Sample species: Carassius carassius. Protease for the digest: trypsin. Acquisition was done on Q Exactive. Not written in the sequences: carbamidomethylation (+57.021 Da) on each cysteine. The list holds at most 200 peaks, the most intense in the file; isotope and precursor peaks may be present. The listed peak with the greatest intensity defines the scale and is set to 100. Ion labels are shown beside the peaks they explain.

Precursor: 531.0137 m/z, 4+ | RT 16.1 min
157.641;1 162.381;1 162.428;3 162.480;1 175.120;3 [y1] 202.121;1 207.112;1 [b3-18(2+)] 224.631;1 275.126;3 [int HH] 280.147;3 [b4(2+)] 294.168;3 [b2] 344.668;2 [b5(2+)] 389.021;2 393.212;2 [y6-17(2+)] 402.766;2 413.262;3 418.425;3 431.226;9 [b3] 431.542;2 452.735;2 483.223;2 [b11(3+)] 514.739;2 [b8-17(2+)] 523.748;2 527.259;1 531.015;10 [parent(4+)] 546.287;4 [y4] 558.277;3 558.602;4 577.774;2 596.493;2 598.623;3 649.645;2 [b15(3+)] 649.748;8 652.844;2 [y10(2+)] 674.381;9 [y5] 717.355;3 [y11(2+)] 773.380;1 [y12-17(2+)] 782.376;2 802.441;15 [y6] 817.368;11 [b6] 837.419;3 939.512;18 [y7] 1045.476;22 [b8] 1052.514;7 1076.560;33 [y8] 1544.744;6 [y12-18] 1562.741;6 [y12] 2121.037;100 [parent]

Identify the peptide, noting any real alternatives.
RHHQEEIDHHQKEIER
Estimated confidence: 99%
Close rivals: none

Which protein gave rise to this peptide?
ATPase inhibitor, mitochondrial (LOC113095770, A0A6P6P837, Carassius auratus), residues 73 to 88.

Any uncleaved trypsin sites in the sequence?
Missed after R1 and K12; count 2.

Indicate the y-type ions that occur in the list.
y1, y4, y5, y6, y7, y8, y10, y11 and y12.